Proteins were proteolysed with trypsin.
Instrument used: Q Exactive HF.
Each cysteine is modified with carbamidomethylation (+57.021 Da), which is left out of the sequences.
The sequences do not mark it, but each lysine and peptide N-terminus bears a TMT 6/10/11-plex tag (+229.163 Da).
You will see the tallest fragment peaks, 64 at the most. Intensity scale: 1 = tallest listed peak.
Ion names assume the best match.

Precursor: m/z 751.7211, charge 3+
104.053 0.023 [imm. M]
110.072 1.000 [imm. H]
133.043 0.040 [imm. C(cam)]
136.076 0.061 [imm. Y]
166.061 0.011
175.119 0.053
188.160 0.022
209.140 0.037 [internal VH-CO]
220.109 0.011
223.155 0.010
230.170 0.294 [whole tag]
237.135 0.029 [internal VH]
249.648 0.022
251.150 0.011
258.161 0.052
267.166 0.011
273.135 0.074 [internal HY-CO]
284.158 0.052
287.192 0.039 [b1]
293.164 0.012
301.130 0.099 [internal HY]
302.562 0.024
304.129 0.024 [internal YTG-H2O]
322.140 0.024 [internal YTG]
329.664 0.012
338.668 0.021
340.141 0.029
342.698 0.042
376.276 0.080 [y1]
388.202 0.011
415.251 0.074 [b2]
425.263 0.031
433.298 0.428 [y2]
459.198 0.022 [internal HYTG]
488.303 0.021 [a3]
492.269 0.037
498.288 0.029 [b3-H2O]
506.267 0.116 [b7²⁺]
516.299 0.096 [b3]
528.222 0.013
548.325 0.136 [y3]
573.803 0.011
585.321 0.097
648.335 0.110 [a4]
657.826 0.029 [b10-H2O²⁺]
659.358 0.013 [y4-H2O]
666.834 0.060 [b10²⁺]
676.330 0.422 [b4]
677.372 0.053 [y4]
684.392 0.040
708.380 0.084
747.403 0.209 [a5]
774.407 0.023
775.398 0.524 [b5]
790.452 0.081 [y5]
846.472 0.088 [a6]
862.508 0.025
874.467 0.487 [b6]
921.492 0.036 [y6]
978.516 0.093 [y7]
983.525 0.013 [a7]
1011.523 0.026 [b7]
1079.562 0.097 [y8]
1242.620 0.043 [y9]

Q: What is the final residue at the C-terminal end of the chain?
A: Residue: lysine (K).

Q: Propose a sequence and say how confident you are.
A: GQTCVVHYTGMLEDGK
ID confidence: very high

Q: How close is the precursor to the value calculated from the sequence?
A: The m/z calculates to 751.7184, so the error is +3.5 ppm.

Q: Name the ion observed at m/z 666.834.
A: For m/z 666.834, the assignment is b10²⁺: the first 10 residues (GQTCVVHYTG), charge 2+.

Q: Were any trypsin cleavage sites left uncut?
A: Missed sites: 0.

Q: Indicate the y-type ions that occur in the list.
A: y1, y2, y3, y4, y5, y6, y7, y8 and y9.